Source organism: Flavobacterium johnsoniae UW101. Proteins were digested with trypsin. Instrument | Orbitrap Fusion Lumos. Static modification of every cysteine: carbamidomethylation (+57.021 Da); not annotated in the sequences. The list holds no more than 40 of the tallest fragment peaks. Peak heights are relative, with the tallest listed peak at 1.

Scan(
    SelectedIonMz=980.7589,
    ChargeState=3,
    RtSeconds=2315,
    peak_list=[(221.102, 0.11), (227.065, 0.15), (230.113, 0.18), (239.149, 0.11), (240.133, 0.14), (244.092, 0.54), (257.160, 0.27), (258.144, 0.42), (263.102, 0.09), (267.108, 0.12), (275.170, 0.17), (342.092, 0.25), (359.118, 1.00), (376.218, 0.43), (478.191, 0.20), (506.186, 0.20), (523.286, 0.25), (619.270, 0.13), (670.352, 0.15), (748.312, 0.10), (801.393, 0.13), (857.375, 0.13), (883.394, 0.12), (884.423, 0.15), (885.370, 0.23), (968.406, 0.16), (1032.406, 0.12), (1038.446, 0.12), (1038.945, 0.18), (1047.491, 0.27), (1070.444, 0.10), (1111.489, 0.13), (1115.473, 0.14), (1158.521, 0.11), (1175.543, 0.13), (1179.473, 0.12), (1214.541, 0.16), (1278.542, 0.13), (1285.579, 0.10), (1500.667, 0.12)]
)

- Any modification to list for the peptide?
  Yes. Reportable: oxidation on M8 and oxidation on M17.

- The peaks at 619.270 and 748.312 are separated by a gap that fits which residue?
  A residue mass of 129.043, that of glutamate (E), matches the observed gap of 129.042.

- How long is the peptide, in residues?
  Residues: 23.

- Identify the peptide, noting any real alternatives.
  * DQDFLEHM[+15.9949]FVATNHQYM[+15.9949]MFFTQK (0.98)

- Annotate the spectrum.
  b2-17 (227.065); int(TQ) (230.113); b2 (244.092); y2-18 (257.160); y2-17 (258.144); int(DF) (263.102); int(EH) (267.108); y2 (275.170); b3-17 (342.092); b3 (359.118); y3 (376.218); a4 (478.191); b4 (506.186); y4 (523.286); b5 (619.270); y5 (670.352); b6 (748.312); y6 (801.393); a7 (857.375); b7 (885.370); b8-64 (968.406); b8 (1032.406); y8-64 (1047.491); b17^2 (1070.444); y8 (1111.489); b9-64 (1115.473); y9-64 (1175.543); b9 (1179.473); b10-64 (1214.541); b10 (1278.542); b11-64 (1285.579); b13-64 (1500.667)

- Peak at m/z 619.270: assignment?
  m/z 619.270 is labelled b5, which refers to the first 5 residues (DQDFL), charge 1+.

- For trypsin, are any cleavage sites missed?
  It has none.